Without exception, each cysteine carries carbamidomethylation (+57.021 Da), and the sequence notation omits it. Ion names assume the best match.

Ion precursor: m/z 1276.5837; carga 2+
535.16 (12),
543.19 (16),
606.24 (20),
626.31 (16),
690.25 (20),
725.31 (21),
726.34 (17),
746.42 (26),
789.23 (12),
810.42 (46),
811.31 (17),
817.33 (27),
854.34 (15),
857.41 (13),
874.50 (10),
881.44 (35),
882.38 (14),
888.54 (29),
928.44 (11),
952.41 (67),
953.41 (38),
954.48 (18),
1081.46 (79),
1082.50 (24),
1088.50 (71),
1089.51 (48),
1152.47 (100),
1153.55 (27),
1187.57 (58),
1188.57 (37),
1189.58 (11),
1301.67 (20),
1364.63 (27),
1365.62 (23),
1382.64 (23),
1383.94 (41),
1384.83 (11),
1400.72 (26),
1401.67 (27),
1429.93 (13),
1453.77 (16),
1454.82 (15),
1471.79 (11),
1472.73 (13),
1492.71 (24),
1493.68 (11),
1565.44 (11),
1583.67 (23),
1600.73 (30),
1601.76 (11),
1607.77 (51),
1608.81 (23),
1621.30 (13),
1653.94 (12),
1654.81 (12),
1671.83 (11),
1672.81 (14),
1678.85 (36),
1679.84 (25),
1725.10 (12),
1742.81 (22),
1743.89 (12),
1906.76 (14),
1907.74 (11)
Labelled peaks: 1152.47 -> y12, 1081.46 -> y11, 952.41 -> y10, 1607.77 -> y16, 810.42 -> y8, 953.41 -> y10+i, 1678.85 -> y17, 881.44 -> y9, 1600.73 -> b15, 1401.67 -> b13+i, 1364.63 -> y14, 1153.55 -> y12+i, 1400.72 -> b13, 1679.84 -> y17+i, 1082.50 -> y11+i, 1492.71 -> y15, 1365.62 -> y14+i, 1382.64 -> b13-H2O, 1608.81 -> y16+i, 1583.67 -> b15-NH3, 1742.81 -> b17, 1301.67 -> b12, 606.24 -> y6, 811.31 -> y8+i, 626.31 -> y13²⁺, 1453.77 -> b14-H2O, 1454.82 -> b14-H2O+i, 1672.81 -> b16+i, 882.38 -> y9+i, 857.41 -> b8-NH3, 535.16 -> y5, 1743.89 -> b17+i, 1671.83 -> b16, 1493.68 -> y15+i, 1601.76 -> b15+i, 928.44 -> b9-NH3, 1471.79 -> b14, 874.50 -> b8
Match: SDDTLDNLADQLVAEAAGM[Oxidation]AESSGR (99%)
Modified residues: oxidation on M19 | Elemental formula: C101H166N30O45S | Calculated mass: 2551.1344 Da | Error: +7.2 ppm | Explained intensity: 63% | Neutral mass: 2551.153 Da | Order not shown by the fragments: S1-L8, G18-M19, E21-R25

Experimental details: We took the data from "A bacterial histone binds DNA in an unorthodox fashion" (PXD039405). Recorded for this sample: organism: Bdellovibrio bacteriovorus; material: cells; extract: sucrose gradient top fraction (soluble cytosolic proteins); method: LTQ Orbitrap Velos, CID, 120 min stepped gradient. Digestion of the proteins employed trypsin. Fragmentation type: CID. The fragment scans are low resolution (about ±0.5 m/z).